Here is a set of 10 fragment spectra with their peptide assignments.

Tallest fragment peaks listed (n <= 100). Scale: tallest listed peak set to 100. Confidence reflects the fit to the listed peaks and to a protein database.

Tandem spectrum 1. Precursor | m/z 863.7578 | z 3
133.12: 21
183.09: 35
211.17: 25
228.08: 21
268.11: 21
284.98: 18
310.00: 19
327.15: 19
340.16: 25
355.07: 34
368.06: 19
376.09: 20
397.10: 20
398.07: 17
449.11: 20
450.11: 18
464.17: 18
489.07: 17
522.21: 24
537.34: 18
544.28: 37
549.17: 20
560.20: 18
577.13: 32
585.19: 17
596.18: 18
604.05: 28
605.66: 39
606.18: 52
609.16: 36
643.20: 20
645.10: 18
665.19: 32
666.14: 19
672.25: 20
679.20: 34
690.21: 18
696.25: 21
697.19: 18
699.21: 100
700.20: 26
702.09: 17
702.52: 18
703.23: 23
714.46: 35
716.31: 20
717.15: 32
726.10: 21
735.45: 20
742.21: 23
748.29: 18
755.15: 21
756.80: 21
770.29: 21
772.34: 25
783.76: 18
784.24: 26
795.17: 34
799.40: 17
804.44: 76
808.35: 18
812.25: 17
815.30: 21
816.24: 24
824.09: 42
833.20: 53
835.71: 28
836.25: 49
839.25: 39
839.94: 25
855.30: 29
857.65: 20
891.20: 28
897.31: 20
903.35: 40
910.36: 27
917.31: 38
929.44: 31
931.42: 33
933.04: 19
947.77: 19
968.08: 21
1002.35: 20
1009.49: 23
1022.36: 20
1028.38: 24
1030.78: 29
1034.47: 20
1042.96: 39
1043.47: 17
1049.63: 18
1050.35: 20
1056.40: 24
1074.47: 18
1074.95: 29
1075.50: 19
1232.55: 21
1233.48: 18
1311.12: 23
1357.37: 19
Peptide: FREEHPELDGFPILNVSSPDYK - 99%
Calculated mass: 2588.2547 Da; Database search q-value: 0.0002; Stretches of unproven order: F1-H5, P6-E7, L8-D9, P12-I13, L14-N15, P19-D20, Y21-K22
Peak labels: {"310.00": "y2", "522.21": "y4", "577.13": "b9²⁺", "606.18": "b10²⁺", "609.16": "y5", "679.20": "b11²⁺", "690.21": "y12²⁺ or b18³⁺", "696.25": "y6", "699.21": "b5", "700.20": "b5 M+1", "784.24": "b13²⁺", "795.17": "y7", "833.20": "y15²⁺", "897.31": "y16²⁺ or a7", "947.77": "b16²⁺", "1022.36": "y9", "1034.47": "b18²⁺", "1232.55": "y11", "1233.48": "y11 M+1", "1357.37": "b11"}

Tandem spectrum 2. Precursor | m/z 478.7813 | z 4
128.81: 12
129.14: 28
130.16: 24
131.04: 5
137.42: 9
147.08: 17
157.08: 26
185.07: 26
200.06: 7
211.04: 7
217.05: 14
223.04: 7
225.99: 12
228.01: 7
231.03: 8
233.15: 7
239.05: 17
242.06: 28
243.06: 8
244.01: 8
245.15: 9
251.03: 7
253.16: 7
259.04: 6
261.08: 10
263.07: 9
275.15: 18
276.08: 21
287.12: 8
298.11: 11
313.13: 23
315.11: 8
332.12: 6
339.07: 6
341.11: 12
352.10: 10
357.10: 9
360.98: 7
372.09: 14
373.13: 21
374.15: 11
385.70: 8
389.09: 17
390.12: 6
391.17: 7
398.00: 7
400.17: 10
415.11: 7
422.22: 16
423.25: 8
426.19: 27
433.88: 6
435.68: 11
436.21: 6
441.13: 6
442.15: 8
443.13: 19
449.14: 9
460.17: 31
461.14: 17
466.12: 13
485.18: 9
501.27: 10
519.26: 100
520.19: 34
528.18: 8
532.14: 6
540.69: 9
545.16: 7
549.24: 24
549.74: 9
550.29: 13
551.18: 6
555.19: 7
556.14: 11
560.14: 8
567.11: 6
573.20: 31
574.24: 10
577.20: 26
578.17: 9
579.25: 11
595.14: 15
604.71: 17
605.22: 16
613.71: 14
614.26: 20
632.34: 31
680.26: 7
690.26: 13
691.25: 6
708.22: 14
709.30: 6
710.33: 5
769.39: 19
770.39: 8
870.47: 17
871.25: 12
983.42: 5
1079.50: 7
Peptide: IAIQFLENLTHIPFKK - 99%
Calculated mass: 1911.0982 Da; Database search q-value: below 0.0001; Stretches of unproven order: I1-A2
Peak labels: {"147.08": "y1", "157.08": "a2", "185.07": "b2", "275.15": "y2", "298.11": "b3", "422.22": "y3", "426.19": "b4", "435.68": "y7²⁺", "501.27": "y4-H2O", "519.26": "y4", "520.19": "y4 M+1", "549.24": "y9²⁺", "555.19": "b5-H2O", "573.20": "b5", "574.24": "b5 M+1", "613.71": "y10²⁺", "632.34": "y5", "769.39": "y6", "770.39": "y6 M+1", "870.47": "y7", "983.42": "y8"}

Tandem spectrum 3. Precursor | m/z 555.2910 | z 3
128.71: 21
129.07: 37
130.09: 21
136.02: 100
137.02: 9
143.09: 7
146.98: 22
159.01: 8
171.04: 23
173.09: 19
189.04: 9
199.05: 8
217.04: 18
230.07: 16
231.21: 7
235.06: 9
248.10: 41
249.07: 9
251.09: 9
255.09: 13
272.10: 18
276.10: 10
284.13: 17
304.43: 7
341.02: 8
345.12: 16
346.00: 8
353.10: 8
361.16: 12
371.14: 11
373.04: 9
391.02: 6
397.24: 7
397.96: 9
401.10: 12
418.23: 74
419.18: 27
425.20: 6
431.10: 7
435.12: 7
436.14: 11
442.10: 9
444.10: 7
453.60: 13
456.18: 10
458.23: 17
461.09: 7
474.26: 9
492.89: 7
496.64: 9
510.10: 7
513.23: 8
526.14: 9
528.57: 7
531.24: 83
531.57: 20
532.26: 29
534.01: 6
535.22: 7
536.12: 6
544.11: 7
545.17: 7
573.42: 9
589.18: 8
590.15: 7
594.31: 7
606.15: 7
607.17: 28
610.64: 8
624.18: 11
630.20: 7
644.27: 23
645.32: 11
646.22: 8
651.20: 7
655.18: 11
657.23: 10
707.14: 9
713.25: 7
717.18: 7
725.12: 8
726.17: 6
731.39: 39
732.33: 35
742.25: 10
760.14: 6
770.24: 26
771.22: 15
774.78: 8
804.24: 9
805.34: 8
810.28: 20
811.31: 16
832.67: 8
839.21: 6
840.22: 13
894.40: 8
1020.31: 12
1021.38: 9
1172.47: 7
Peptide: TDFKDYYSILGLTK - 99%
Calculated mass: 1662.8505 Da; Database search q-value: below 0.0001; Stretches of unproven order: T1-D2, F3-K4
Peak labels: {"129.07": "y1-H2O", "136.02": "imm(Y)", "146.98": "y1", "189.04": "a2", "217.04": "b2", "230.07": "y2-H2O", "248.10": "y2", "361.16": "y3", "418.23": "y4", "419.18": "y4 M+1", "458.23": "b7-H2O²⁺", "513.23": "y5-H2O", "531.24": "y5", "589.18": "b5-H2O", "607.17": "b5", "624.18": "b10²⁺", "644.27": "y6", "645.32": "y6 M+1", "731.39": "y7", "742.25": "a6", "770.24": "b6", "771.22": "b6 M+1", "894.40": "y8", "1020.31": "b8", "1021.38": "b8 M+1", "1172.47": "y10"}

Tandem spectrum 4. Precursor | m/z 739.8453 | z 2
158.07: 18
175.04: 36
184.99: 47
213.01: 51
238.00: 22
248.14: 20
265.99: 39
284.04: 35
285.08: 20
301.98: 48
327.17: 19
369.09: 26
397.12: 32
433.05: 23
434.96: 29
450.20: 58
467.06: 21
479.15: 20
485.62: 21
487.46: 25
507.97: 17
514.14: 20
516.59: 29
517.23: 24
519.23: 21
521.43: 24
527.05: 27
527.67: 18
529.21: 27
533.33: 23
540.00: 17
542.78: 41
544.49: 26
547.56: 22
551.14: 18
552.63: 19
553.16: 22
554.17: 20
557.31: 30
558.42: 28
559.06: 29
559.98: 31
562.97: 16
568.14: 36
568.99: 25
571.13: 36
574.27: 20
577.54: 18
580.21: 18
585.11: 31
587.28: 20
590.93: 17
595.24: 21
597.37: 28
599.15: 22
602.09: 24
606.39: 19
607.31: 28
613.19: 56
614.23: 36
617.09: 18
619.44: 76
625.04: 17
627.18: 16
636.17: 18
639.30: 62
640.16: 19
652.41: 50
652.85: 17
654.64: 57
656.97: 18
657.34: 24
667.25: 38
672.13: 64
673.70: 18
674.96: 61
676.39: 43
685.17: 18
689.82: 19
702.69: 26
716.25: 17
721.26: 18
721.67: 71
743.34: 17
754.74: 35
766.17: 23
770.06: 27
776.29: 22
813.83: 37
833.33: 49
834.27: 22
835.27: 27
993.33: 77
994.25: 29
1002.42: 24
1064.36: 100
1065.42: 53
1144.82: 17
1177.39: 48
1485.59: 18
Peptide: ETAIAC(+57.02)GYYTTTK - 99%
Calculated mass: 1477.6759 Da; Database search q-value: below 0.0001; Stretches of unproven order: E1-A3, T12-K13
Peak labels: {"213.01": "b2-H2O", "248.14": "y2", "284.04": "b3-H2O", "301.98": "b3", "397.12": "b4-H2O", "450.20": "y4", "595.24": "y5-H2O", "613.19": "y5", "685.17": "b7-H2O", "776.29": "y6", "833.33": "y7", "834.27": "y7 M+1", "993.33": "y8", "994.25": "y8 M+1", "1064.36": "y9", "1065.42": "y9 M+1", "1177.39": "y10"}

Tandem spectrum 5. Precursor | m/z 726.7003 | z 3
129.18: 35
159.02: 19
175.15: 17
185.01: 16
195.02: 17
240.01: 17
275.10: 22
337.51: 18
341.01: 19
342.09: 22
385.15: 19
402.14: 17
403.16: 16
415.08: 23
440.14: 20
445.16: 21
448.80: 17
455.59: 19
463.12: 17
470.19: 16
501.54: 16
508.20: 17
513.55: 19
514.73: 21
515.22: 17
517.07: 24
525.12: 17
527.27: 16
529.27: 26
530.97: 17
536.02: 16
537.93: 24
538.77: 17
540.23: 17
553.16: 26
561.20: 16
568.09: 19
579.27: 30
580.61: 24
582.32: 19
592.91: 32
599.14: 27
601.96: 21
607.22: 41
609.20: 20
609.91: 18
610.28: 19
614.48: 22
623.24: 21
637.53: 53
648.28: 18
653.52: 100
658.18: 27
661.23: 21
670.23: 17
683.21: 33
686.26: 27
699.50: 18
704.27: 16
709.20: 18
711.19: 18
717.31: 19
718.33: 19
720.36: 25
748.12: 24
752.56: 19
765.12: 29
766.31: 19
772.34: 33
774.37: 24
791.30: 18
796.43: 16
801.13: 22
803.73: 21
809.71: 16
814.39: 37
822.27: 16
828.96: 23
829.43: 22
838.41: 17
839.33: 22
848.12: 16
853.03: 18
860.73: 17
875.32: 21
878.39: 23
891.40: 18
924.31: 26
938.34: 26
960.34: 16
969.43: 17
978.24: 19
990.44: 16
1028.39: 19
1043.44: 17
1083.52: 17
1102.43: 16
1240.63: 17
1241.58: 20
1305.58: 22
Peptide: DPQVLIAHPGM(+15.99)GNDSLEQLK - 90%
Calculated mass: 2177.0787 Da; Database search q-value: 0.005; Stretches of unproven order: D1-Q3, I6-G10, M11-D14, S15-K20
Peak labels: {"129.18": "y1-H2O", "185.01": "a2", "341.01": "b3", "440.14": "b4", "514.73": "b10²⁺", "553.16": "b5", "717.31": "y6", "814.39": "y7-H2O"}

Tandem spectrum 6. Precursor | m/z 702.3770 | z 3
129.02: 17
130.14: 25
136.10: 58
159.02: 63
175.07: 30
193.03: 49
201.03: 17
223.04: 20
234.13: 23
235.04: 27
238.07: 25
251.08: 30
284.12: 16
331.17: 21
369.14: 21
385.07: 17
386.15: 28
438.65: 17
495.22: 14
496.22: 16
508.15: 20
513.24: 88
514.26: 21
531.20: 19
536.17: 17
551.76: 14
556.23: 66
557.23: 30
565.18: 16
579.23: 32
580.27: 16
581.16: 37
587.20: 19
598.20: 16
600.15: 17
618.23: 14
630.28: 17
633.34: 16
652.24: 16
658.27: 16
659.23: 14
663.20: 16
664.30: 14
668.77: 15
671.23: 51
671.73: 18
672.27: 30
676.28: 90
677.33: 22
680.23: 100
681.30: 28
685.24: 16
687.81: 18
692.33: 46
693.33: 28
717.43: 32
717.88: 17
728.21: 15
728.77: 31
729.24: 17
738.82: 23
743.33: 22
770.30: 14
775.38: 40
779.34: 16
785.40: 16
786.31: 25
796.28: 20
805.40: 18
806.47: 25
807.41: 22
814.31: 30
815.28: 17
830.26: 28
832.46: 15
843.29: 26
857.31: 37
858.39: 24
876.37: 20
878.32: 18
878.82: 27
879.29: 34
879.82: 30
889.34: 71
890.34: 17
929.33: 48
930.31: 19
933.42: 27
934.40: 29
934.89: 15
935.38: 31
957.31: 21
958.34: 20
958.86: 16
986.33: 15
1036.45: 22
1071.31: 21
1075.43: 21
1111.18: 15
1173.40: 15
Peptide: IVTHQIIQWESVDGLPNR - 99%
Calculated mass: 2104.1065 Da; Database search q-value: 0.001; Stretches of unproven order: I1-Q5, G14-L15, P16-N17
Peak labels: {"159.02": "imm(W)", "175.07": "y1", "369.14": "y3-NH3", "386.15": "y3", "556.23": "y5", "557.23": "y5 M+1", "579.23": "b5", "580.27": "b5 M+1", "587.20": "y10²⁺", "668.77": "b11²⁺", "671.23": "y6", "692.33": "b6", "717.88": "b12²⁺", "770.30": "y7", "775.38": "b13²⁺", "805.40": "b7", "857.31": "y8", "858.39": "y8 M+1", "933.42": "b8", "986.33": "y9"}

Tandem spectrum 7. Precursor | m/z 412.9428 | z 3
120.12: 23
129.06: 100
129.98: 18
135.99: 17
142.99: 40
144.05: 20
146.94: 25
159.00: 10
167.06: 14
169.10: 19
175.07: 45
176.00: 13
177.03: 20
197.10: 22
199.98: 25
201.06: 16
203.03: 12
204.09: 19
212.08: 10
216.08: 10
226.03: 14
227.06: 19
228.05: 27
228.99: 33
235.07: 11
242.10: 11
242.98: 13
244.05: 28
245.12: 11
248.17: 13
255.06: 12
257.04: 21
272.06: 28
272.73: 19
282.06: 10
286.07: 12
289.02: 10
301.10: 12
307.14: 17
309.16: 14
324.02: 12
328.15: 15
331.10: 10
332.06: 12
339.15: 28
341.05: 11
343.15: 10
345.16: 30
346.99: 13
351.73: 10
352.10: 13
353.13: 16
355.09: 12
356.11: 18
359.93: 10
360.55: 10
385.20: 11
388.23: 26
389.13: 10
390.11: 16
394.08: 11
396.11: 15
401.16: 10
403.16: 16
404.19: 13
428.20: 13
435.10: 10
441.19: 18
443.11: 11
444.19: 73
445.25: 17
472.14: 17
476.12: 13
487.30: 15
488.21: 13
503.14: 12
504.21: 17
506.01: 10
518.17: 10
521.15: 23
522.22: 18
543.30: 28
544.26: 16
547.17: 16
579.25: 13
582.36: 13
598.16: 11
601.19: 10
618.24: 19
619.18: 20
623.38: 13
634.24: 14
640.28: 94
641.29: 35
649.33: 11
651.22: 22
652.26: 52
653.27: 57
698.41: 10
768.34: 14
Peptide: KLNIKPVVGIR - 99%
Calculated mass: 1235.8078 Da; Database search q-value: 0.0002; Stretches of unproven order: K1-L2, I4-K5, G9-I10
Peak labels: {"175.07": "y1", "242.10": "b2", "328.15": "a3 or y3-NH3", "345.16": "y3", "356.11": "b3", "444.19": "y4", "445.25": "y4 M+1", "543.30": "y5", "640.28": "y6", "641.29": "y6 M+1"}

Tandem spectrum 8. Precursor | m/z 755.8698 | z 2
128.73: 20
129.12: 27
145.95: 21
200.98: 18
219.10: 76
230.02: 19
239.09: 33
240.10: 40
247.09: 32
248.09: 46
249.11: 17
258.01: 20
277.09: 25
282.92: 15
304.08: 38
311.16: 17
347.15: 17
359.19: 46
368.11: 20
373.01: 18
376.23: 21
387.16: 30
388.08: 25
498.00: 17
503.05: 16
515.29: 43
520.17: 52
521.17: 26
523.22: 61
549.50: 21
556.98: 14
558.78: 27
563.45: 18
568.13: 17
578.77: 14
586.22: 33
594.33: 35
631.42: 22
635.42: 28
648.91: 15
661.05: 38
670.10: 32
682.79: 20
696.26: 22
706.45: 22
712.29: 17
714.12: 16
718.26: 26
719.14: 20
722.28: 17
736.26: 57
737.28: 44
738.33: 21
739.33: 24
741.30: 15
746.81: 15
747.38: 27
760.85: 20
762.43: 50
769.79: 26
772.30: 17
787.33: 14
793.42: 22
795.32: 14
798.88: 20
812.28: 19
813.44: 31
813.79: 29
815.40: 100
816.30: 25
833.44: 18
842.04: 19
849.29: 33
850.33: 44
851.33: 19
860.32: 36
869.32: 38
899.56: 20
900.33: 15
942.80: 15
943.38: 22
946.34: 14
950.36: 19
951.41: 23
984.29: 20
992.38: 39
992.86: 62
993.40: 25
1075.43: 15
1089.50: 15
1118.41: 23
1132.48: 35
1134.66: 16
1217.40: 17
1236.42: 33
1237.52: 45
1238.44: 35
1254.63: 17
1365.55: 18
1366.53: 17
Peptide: QQFEQQQAFQTK - 99%
Calculated mass: 1509.7212 Da; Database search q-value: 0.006; Stretches of unproven order: F3-Q5, F9-Q10, T11-K12
Peak labels: {"239.09": "b2-H2O", "240.10": "b2-NH3", "248.09": "y2", "376.23": "y3 or a3", "387.16": "b3-NH3", "523.22": "y4", "594.33": "y5", "722.28": "y6", "746.81": "parent-H2O²⁺", "772.30": "b6-NH3", "850.33": "y7", "851.33": "y7 M+1", "1089.50": "y9-H2O", "1118.41": "b9-NH3", "1254.63": "y10", "1365.55": "y11-NH3", "1366.53": "y11-NH3 M+1"}

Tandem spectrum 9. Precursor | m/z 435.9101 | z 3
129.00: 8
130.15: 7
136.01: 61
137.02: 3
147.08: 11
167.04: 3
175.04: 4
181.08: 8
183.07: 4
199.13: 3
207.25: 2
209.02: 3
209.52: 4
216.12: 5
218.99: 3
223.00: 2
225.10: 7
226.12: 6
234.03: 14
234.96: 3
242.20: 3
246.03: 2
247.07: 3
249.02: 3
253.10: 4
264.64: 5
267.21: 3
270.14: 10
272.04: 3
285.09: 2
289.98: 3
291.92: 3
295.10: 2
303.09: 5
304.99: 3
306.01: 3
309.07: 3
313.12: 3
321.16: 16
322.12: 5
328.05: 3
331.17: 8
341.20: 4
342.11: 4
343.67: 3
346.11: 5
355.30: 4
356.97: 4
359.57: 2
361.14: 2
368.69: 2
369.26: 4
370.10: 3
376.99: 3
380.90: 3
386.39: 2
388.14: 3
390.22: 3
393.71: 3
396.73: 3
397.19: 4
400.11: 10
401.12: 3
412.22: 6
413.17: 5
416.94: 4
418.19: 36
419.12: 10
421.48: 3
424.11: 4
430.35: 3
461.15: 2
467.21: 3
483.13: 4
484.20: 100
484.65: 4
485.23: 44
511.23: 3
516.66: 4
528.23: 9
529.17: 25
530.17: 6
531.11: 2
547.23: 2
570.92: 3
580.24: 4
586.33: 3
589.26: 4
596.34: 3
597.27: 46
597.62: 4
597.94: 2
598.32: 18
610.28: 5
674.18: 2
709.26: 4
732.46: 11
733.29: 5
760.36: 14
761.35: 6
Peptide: RIVDIYQPSSK - 99%
Calculated mass: 1304.7089 Da; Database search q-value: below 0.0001; Stretches of unproven order: R1-I2
Peak labels: {"136.01": "imm(Y)", "147.08": "y1", "234.03": "y2", "270.14": "b2", "321.16": "y3", "369.26": "b3", "400.11": "y4-H2O", "418.19": "y4", "419.12": "y4 M+1", "484.20": "b4", "529.17": "y5-NH3", "530.17": "y5-NH3 M+1", "597.27": "b5", "709.26": "y6", "760.36": "b6", "761.35": "b6 M+1"}

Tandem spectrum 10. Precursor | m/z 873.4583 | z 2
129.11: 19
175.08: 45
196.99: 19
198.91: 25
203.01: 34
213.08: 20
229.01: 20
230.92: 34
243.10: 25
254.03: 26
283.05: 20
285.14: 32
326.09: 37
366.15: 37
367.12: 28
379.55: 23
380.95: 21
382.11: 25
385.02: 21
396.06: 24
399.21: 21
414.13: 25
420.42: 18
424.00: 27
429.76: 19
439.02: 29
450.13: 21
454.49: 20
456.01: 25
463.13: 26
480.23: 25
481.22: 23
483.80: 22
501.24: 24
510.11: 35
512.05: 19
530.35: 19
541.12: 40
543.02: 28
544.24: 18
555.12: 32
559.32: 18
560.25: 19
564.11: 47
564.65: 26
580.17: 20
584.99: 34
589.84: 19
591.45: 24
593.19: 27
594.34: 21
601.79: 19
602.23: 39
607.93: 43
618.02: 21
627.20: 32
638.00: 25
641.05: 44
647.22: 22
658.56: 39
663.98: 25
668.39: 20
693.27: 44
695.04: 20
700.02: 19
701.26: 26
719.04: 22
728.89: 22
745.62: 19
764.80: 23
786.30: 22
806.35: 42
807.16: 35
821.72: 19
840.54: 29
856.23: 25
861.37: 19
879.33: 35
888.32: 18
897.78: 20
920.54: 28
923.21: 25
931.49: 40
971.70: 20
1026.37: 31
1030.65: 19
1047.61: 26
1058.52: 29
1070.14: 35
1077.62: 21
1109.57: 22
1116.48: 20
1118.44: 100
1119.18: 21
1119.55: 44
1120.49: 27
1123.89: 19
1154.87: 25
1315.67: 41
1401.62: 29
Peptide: TENSPVAQILEEFLR - 99%
Calculated mass: 1744.8996 Da; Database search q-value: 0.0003; Stretches of unproven order: T1-E2, S4-V6, Q8-I9, E12-L14
Peak labels: {"175.08": "y1", "203.01": "a2", "213.08": "b2-H2O", "230.92": "b2", "414.13": "b4-H2O", "501.24": "a5", "512.05": "b5-NH3", "564.11": "y4", "693.27": "y5", "701.26": "y12²⁺", "806.35": "y6", "1047.61": "y8", "1118.44": "y9", "1401.62": "y12"}

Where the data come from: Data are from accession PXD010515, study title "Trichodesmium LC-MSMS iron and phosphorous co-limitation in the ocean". Organism(s): Trichodesmium erythraeum IMS101. Sample conditions: strain: IMS101. Proteins were cut into peptides with trypsin. The instrument in this experiment was Orbitrap Fusion. Expect fragment mass errors of up to 0.5 m/z.